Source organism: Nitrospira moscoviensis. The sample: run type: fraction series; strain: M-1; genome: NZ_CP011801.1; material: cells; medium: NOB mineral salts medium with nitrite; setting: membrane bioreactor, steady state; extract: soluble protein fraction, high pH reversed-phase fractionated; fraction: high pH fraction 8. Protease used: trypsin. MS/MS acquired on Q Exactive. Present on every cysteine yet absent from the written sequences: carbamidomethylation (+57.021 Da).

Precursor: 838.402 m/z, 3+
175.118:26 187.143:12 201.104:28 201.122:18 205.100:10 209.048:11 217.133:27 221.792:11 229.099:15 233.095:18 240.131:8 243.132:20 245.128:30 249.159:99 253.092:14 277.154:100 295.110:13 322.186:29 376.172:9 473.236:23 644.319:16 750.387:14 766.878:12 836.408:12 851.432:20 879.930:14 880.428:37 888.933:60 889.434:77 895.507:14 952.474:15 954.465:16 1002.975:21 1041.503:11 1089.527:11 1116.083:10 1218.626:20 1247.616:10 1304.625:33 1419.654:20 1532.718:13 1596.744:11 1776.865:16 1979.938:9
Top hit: LYMTPMPFLN(deam)GGTHTTGSGLNFR
Chance of being right: 99%
Modifications: deamidation on N10 | Chemical formula: C112H169N29O33S2 | Explained intensity: 80% | Bonds covered: 14 of 22 | Organism: Nitrospira moscoviensis | Observed mass: 2512.184 Da
Ion assignments: 175.118 (y1), 201.104 (internal PM-CO), 205.100 (internal MT-CO), 217.133 (internal PF-CO), 229.099 (internal PM), 233.095 (internal MT), 245.128 (internal PF), 249.159 (a2), 277.154 (b2), 295.110 (internal YM), 322.186 (y2), 473.236 (internal PFLN(deam)), 750.387 (y7), 766.878 (y15++), 851.432 (y8), 879.930 (y17-H2O++), 880.428 (y17-NH3++), 888.933 (y17++), 889.434 (y17++ 13C), 952.474 (y9), 954.465 (y18++), 1002.975 (y19++), 1089.527 (y10), 1247.616 (y12), 1304.625 (y13), 1419.654 (y14), 1532.718 (y15), 1776.865 (y17)